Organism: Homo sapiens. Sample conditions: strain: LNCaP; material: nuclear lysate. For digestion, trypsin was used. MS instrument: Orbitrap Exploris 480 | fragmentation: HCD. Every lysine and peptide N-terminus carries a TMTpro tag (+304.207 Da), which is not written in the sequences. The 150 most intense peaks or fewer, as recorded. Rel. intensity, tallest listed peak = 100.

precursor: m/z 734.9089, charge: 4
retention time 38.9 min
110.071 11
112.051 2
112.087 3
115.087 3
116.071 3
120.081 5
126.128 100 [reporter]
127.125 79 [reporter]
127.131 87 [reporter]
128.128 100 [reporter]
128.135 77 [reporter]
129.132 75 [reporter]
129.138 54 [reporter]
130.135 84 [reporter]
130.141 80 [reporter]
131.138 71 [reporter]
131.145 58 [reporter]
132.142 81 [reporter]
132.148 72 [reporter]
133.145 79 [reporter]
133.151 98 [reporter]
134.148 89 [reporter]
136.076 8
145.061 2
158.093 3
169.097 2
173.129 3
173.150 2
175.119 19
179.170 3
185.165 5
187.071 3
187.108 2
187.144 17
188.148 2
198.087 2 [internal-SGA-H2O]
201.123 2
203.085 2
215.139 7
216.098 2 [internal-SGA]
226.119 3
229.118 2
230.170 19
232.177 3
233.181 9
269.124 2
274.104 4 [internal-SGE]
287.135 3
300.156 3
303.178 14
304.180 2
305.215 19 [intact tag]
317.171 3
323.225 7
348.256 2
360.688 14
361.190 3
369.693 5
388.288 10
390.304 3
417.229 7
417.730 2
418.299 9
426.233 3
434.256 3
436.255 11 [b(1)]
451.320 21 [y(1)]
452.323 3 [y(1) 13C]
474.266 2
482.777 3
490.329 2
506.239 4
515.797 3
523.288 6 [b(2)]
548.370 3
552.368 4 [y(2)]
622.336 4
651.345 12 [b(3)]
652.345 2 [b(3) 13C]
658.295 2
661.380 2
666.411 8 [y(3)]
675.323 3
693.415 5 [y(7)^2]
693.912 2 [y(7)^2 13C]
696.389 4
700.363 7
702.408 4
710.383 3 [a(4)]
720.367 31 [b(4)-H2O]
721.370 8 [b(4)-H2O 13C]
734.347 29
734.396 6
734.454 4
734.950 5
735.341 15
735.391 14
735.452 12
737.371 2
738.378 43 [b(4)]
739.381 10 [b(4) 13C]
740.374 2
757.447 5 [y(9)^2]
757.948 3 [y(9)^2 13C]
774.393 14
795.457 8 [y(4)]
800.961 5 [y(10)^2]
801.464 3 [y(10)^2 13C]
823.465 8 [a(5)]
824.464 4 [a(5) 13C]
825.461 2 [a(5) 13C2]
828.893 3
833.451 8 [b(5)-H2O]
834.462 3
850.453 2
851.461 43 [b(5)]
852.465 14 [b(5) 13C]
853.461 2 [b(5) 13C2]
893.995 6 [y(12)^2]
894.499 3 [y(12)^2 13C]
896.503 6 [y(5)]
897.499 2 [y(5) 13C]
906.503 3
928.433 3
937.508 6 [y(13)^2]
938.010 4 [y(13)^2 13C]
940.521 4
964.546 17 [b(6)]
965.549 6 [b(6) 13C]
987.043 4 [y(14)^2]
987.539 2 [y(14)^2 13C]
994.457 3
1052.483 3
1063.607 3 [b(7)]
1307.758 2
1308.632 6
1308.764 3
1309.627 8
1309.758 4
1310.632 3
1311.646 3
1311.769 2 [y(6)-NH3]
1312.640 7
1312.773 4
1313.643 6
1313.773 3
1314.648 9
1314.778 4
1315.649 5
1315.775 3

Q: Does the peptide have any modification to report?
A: The answer is no.

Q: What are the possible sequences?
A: MSQSIIVSGESGAGKTENTK 99%

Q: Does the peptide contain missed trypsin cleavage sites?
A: No cut occurred after K15, so the count is 1.

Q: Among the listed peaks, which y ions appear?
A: y1, y2, y3, y4, y5, y7, y9, y10, y12, y13 and y14.